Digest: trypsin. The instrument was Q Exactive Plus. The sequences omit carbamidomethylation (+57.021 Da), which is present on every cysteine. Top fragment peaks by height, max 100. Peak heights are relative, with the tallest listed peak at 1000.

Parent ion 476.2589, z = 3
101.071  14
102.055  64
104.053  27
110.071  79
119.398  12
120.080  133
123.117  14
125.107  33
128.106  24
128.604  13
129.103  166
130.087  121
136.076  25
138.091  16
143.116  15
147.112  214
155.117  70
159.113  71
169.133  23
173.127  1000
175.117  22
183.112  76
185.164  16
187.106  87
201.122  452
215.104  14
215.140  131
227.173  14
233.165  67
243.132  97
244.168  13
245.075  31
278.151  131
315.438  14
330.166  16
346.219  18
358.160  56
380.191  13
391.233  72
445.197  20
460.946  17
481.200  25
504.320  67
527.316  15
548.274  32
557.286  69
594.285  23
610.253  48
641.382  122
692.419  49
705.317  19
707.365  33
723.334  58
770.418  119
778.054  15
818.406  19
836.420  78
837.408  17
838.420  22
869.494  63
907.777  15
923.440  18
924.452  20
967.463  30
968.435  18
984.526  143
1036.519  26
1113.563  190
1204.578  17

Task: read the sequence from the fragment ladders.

The neutral mass is 1425.755 Da for the 3+ precursor at m/z 476.2589.

y series, read from the C-terminus, beginning at water plus a proton (19.018):
y1 147.112: +128.094 = K
y2 278.151: +131.039 = M
y3 391.233: +113.082 = L/I
y4 504.320: +113.087 = L/I
y5 641.382: +137.062 = H
y6 770.418: +129.036 = E
y7 869.494: +99.076 = V
y8 984.526: +115.032 = D
y9 1113.563: +129.037 = E
From the final y ion to the full peptide (MH+): 313.20 = a stretch that the mass alone does not identify

b-ion ladder, read starting at the N-terminus, from a single proton (1.007):
b2 201.122: +200.115 = a gap, perhaps L/I + S, or T + V
b(n) 923.440: +722.318 = a stretch that the mass alone does not identify
b(n) 1036.519: +113.079 = L/I
Delta mass, final b ion to full peptide (MH+ minus water): 372.23 = a stretch that the mass alone does not identify

Between the cleavages of b 201.122 and y 1113.563, by the precursor mass: 113.08 = L/I

Result: [200.115]LEDVEHLLMK, incomplete where a mass is shown. Leu and Ile weigh the same, so both are written L.

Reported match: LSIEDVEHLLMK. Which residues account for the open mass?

LS accounts for the 200.115 gap (calc. 200.116).
Whole peptide: calculated 1425.754 Da, measured 1425.755.

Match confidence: confident
Labelled peaks:
- 102.055: immonium E
- 104.053: immonium M
- 110.071: immonium H
- 129.103: y1-H2O
- 130.087: y1-NH3
- 147.112: y1
- 173.127: a2
- 183.112: b2-H2O
- 201.122: b2
- 215.140: IE-CO internal
- 227.173: LL internal
- 243.132: IE internal
- 245.075: ED internal
- 278.151: y2
- 330.166: SIE internal
- 358.160: IED internal
- 380.191: EHL internal
- 391.233: y3
- 481.200: DVEH internal
- 504.320: y4
- 548.274: y9-H2O²⁺
- 557.286: y9²⁺
- 641.382: y5
- 770.418: y6
- 869.494: y7
- 923.440: b8
- 984.526: y8
- 1036.519: b9
- 1113.563: y9